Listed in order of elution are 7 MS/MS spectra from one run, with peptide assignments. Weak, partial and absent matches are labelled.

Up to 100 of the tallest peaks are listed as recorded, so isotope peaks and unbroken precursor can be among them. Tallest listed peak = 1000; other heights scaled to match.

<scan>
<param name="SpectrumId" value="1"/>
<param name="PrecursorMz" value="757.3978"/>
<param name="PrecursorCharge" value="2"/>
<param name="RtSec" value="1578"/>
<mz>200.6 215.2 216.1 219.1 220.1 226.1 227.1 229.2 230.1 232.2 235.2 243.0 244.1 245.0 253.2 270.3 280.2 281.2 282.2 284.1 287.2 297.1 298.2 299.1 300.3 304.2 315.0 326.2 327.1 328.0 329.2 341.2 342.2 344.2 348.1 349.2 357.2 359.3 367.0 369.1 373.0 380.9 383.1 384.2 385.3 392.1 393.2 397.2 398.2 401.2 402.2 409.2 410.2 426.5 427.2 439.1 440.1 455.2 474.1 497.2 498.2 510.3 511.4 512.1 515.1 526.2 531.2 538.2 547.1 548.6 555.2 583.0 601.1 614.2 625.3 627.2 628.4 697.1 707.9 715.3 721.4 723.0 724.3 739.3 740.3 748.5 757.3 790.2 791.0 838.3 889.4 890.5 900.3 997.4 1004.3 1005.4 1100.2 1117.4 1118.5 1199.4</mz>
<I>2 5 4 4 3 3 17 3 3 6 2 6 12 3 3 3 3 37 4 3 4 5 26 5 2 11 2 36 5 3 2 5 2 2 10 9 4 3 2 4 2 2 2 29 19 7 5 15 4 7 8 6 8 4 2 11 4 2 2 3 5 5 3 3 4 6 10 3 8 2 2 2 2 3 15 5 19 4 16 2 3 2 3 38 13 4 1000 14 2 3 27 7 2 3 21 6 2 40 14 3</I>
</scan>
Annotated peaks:
* 304.2 = y2
* 547.1 = y4
* 790.2 = y6
* 889.4 = y7
* 1004.3 = y8
* 1117.4 = y9
* 707.9 = y11(2+)
* 298.2 = b2
* 397.2 = b3
* 510.3 = b4
* 625.3 = b5
* 724.3 = b6
* 838.3 = b7
* 1199.4 = y10-NH3
* 280.2 = b2-H2O
* 281.2 = b2-NH3
* 270.3 = a2
* 369.1 = a3
* 748.5 = parent-H2O(2+)
* 398.2 = b3 13C
* 791.0 = y6 13C
* 890.5 = y7 13C
* 1005.4 = y8 13C
* 1118.5 = y9 13C
Best hit: VK[Butyryl]VLDVNENEER (probable, 90%)

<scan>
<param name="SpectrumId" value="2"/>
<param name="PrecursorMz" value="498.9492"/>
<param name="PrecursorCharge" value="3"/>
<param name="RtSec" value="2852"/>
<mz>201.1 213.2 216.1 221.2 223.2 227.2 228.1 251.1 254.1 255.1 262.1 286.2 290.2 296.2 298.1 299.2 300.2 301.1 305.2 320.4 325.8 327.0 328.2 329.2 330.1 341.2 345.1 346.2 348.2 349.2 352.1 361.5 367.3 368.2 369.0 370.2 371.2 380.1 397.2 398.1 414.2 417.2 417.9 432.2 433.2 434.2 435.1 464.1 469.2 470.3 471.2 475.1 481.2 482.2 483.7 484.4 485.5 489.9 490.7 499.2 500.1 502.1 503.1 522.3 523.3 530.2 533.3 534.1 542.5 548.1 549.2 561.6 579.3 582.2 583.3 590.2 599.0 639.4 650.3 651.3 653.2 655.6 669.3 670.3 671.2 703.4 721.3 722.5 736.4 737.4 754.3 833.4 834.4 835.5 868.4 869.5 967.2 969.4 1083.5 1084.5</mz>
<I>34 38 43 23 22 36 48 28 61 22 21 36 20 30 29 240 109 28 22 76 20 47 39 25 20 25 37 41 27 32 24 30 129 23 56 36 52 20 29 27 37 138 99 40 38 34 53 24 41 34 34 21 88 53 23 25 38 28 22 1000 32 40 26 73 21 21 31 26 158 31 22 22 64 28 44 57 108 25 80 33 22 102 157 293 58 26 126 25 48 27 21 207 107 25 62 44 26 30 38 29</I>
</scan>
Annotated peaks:
* 345.1 = y2
* 432.2 = y3
* 579.3 = y4
* 650.3 = y5
* 325.8 = y5(2+)
* 721.3 = y6
* 868.4 = y7
* 969.4 = y8
* 485.5 = y8(2+)
* 1083.5 = y9
* 542.5 = y9(2+)
* 599.0 = y10(2+)
* 655.6 = y11(2+)
* 299.2 = b3
* 305.2 = b6-H2O(2+)
* 651.3 = y5 13C
* 722.5 = y6 13C
* 869.5 = y7 13C
* 1084.5 = y9 13C
Best hit: ANLINTFAAFSK[Butyryl]K (possible, 40%); ANLINTFAAFSKK[Butyryl] (unlikely, 35%)
The site of the modification is ambiguous.

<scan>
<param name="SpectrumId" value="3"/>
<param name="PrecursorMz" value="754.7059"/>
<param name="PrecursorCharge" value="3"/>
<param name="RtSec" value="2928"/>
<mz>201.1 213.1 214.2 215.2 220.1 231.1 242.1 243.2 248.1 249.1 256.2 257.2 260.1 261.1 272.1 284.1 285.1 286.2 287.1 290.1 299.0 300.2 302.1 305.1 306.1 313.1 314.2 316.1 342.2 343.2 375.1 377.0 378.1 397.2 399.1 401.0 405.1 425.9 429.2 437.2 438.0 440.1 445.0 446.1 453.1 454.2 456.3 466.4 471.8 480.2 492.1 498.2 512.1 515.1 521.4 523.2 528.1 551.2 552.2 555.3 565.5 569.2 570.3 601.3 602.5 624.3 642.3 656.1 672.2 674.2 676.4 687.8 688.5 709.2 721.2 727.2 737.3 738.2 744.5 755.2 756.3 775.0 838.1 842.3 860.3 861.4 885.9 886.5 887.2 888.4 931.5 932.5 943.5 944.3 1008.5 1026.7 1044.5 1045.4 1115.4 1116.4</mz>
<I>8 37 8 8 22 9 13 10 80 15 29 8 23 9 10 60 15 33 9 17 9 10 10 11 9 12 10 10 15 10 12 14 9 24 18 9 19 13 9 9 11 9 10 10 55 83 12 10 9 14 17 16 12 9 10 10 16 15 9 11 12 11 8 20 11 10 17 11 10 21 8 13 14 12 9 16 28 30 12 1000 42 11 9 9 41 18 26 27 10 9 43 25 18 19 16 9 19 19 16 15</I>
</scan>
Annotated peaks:
* 260.1 = y2
* 375.1 = y3
* 674.2 = y5
* 860.3 = y7
* 931.5 = y8
* 1044.5 = y9
* 1115.4 = y10
* 687.8 = y13(2+)
* 744.5 = y14(2+)
* 885.9 = y16(2+)
* 943.5 = y17(2+)
* 248.1 = b2
* 377.0 = b3
* 492.1 = b4
* 775.0 = b6
* 944.3 = b17(2+)
* 861.4 = y7 13C
* 932.5 = y8 13C
Best hit: SC[Carbamidomethyl]EDPWLTASALAGETK[Butyryl]DLK (likely, 80%)

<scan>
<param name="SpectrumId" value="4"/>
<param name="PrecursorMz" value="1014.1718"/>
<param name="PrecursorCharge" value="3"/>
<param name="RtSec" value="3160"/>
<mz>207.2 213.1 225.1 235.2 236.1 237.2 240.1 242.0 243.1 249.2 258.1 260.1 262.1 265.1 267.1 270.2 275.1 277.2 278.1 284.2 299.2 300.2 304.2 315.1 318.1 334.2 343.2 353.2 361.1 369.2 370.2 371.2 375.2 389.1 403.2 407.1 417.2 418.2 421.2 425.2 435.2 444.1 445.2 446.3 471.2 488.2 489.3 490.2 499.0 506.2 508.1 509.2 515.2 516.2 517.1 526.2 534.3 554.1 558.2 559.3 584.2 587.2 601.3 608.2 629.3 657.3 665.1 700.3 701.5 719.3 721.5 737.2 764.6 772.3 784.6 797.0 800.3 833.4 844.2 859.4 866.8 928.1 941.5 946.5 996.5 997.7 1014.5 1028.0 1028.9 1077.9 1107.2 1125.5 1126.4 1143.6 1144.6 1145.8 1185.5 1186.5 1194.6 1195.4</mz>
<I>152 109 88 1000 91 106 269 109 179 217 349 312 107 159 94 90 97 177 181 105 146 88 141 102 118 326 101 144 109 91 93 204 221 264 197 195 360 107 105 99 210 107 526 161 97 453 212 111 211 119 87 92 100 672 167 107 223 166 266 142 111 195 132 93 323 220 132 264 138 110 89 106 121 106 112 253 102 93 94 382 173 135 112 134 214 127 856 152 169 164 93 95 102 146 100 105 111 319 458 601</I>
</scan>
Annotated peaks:
* 260.1 = y2
* 445.2 = y4
* 558.2 = y5
* 657.3 = y6
* 772.3 = y7
* 859.4 = y8
* 996.5 = y9
* 1125.5 = y10
* 1028.0 = y19(2+)
* 1194.6 = y22(2+)
* 407.1 = b3
* 554.1 = b4
* 444.1 = b7(2+)
* 1186.5 = b10
* 243.1 = y2-NH3
* 370.2 = y3-H2O
* 371.2 = y3-NH3
* 265.1 = a2
* 526.2 = a4
* 446.3 = y4 13C
Best hit: EYNFVPHVTVGQNLSDDEHSDVLGQLK (probable, 90%)

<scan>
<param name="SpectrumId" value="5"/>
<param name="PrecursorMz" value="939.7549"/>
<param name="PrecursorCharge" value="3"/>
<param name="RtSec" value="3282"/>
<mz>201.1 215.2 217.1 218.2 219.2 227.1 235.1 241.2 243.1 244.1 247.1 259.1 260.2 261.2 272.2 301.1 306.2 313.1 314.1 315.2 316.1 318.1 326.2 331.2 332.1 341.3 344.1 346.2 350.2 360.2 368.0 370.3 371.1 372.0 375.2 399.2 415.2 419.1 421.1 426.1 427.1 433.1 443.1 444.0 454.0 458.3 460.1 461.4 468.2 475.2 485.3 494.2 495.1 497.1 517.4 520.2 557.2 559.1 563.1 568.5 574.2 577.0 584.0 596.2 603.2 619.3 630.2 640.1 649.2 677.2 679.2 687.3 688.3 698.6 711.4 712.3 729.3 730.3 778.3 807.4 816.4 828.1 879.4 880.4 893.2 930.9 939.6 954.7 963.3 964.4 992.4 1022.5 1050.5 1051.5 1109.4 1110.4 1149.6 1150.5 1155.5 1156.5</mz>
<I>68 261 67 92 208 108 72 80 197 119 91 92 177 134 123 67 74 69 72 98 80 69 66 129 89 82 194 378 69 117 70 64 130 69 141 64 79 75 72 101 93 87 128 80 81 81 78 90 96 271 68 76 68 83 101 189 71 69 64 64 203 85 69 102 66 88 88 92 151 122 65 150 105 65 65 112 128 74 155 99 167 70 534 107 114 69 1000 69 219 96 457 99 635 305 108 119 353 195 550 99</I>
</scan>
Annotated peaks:
* 218.2 = y2
* 331.2 = y3
* 460.1 = y4
* 517.4 = y5
* 677.2 = y6
* 893.2 = y8
* 1022.5 = y9
* 1109.4 = y10
* 260.2 = b2
* 520.2 = b4
* 619.3 = b5
Best hit: VC[Carbamidomethyl]PYVTYAFFSGSDLSESEC[Carbamidomethyl]GELAK picked at isotope +1 (probable, 90%)

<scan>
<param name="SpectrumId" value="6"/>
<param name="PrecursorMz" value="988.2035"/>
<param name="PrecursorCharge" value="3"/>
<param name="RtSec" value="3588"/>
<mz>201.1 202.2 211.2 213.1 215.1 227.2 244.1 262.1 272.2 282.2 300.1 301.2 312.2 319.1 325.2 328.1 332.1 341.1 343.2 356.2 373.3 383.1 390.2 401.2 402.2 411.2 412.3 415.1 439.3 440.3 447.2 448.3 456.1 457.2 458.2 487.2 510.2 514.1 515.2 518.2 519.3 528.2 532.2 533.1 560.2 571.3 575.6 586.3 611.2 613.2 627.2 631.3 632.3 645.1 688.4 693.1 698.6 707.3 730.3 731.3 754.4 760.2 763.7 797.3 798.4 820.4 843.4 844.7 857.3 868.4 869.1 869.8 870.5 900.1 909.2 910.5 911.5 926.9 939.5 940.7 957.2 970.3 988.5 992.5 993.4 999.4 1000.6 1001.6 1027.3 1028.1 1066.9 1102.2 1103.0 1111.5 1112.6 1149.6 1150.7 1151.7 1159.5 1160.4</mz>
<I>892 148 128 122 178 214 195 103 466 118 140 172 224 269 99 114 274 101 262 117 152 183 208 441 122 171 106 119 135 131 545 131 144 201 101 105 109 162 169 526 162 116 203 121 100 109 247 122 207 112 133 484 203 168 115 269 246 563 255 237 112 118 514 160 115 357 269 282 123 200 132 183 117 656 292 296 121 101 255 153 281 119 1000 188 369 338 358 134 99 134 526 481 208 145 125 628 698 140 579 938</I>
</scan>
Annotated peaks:
* 343.2 = y3
* 571.3 = y5
* 910.5 = y8
* 844.7 = y15(2+)
* 300.1 = b3
* 857.3 = b8
* 970.3 = b9
* 707.3 = b13(2+)
* 763.7 = b14(2+)
* 820.4 = b15(2+)
* 869.8 = b16(2+)
* 1027.3 = b19(2+)
* 325.2 = y3-H2O
* 411.2 = b4-NH3
* 215.1 = a2
* 272.2 = a3
* 911.5 = y8 13C
Best hit: ELGQDKADIFSAHLLVLSDPELLN[Deamidated]PVK (likely, 75%)

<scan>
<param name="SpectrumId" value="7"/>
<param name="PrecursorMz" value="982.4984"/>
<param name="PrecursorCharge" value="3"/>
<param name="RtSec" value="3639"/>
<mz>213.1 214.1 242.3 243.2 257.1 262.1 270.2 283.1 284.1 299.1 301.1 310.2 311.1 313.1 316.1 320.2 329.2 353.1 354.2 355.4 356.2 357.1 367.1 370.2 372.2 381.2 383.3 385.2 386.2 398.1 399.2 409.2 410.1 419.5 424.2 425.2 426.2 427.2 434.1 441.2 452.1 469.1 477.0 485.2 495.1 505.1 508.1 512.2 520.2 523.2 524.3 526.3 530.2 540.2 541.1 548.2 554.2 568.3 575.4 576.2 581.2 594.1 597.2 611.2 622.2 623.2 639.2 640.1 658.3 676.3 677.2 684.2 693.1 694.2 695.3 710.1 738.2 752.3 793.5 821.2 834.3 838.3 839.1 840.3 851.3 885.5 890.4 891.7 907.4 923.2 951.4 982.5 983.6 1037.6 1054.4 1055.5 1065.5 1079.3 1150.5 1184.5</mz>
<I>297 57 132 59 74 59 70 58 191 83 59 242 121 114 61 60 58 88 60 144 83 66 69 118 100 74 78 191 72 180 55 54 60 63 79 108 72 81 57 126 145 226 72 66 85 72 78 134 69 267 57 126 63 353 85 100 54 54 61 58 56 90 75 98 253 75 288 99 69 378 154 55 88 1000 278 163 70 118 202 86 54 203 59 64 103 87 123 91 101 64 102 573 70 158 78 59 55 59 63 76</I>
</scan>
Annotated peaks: nothing assigned
Best hit: unassigned

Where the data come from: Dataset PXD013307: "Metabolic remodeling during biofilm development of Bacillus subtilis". The biological material was derived from Bacillus subtilis subsp. subtilis NCIB 3610 = ATCC 6051 = DSM 10. The sample: strain: NCIB 3610; material: pellicle biofilm cells; time: 28 h. Proteolysis was carried out with trypsin. Peptide fragmentation: HCD. Fragment m/z values are accurate only to about 0.5.